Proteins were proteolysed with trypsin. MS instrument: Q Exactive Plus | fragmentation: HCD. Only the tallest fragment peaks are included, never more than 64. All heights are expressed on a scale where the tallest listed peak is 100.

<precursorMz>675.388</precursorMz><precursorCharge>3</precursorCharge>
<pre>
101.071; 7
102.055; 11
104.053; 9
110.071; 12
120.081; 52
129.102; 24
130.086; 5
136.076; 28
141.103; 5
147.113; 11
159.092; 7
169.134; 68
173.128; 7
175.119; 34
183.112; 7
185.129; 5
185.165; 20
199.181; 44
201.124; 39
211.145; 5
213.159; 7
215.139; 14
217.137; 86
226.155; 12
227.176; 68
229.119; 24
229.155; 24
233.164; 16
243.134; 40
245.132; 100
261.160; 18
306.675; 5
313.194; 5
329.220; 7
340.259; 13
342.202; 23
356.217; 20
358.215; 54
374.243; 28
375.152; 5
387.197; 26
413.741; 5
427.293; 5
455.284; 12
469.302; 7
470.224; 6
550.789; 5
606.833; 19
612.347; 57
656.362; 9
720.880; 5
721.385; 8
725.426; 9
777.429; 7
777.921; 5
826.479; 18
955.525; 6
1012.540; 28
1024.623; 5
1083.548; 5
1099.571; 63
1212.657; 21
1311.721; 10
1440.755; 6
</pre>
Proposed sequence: LMLLLEVISGETLPKPDR
Confidence: 0.99
PTMs: none | Molecular formula: C91H158N22O27S | Calculated mass: 2023.1387 Da | Explained intensity: 73% | Cleavages seen: 14 of 17 | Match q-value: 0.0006 | Stretches of unproven order: L1-M2, P14-K15, P16-D17
Peak labels:
<pre>
101.071; 7 <n/a>
102.055; 11 <imm(E)>
104.053; 9 <imm(M)>
110.071; 12 <n/a>
120.081; 52 <n/a>
129.102; 24 <n/a>
130.086; 5 <n/a>
136.076; 28 <n/a>
141.103; 5 <n/a>
147.113; 11 <n/a>
159.092; 7 <n/a>
169.134; 68 <n/a>
173.128; 7 <IS-CO internal>
175.119; 34 <y1>
183.112; 7 <IS-H2O internal>
185.129; 5 <n/a>
185.165; 20 <VI-CO internal>
199.181; 44 <LL-CO internal>
201.124; 39 <IS internal>
211.145; 5 <LP internal>
213.159; 7 <VI internal>
215.139; 14 <TL internal>
217.137; 86 <a2>
226.155; 12 <PK internal>
227.176; 68 <LL internal>
229.119; 24 <EV internal>
229.155; 24 <n/a>
233.164; 16 <n/a>
243.134; 40 <LE internal>
245.132; 100 <b2>
261.160; 18 <n/a>
306.675; 5 <y5 2+>
313.194; 5 <n/a>
329.220; 7 <n/a>
340.259; 13 <LLL internal>
342.202; 23 <LEV internal>
356.217; 20 <LLE internal>
358.215; 54 <b3>
374.243; 28 <n/a>
375.152; 5 <SGET internal>
387.197; 26 <y3>
413.741; 5 <y7 2+>
427.293; 5 <n/a>
455.284; 12 <LLEV internal>
469.302; 7 <LLLE internal>
470.224; 6 <n/a>
550.789; 5 <n/a>
606.833; 19 <y11 2+>
612.347; 57 <y5>
656.362; 9 <y12 2+>
720.880; 5 <y13 2+>
721.385; 8 <y13 2+ iso1>
725.426; 9 <y6>
777.429; 7 <y14 2+>
777.921; 5 <n/a>
826.479; 18 <y7>
955.525; 6 <y8>
1012.540; 28 <y9>
1024.623; 5 <n/a>
1083.548; 5 <n/a>
1099.571; 63 <y10>
1212.657; 21 <y11>
1311.721; 10 <y12>
1440.755; 6 <y13>
</pre>